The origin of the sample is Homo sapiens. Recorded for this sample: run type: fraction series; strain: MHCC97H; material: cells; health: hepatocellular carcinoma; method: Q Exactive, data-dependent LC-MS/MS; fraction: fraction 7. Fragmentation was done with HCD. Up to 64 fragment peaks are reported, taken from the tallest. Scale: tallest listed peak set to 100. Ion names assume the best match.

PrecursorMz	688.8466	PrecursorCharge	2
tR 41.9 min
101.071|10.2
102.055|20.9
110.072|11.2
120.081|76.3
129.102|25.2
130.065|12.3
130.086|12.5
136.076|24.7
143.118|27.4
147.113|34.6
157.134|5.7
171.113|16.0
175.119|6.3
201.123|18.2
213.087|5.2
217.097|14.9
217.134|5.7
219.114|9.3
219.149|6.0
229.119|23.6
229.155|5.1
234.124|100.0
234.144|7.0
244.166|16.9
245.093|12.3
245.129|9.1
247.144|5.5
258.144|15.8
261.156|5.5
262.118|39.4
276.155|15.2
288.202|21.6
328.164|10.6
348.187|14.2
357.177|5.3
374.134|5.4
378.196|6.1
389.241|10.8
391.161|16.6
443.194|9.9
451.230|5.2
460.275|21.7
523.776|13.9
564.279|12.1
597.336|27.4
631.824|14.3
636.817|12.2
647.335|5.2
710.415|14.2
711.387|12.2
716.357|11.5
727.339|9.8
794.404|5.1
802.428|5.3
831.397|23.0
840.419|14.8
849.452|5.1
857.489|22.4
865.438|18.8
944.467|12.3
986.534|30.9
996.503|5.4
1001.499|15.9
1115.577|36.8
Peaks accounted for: 147.113 (y1), 276.155 (y2), 389.241 (y3), 460.275 (y4), 597.336 (y5), 710.415 (y6), 857.489 (y7), 986.534 (y8), 1115.577 (y9), 631.824 (y10++), 262.118 (b2), 391.161 (b3), 129.102 (y1-H2O), 130.086 (y1-NH3), 258.144 (y2-H2O), 245.093 (b2-NH3), 374.134 (b3-NH3), 234.124 (a2), 451.230 (HAIE internal), 102.055 (imm E), 110.072 (imm H), 120.081 (imm F)
Candidate: NFEEFLHAIEK
Conf.: very strong
Chemical formula: C64H93N15O19
Calculated mass: 1375.6772 Da
Error: +1.0 ppm
Explained intensity: 54%
Backbone bonds with an ion: 10 of 10
From protein: Protein strawberry notch homolog 2 (SBNO2, Q9Y2G9)
Precursor neutral mass: 1375.679 Da
Residues whose order the peaks leave open: none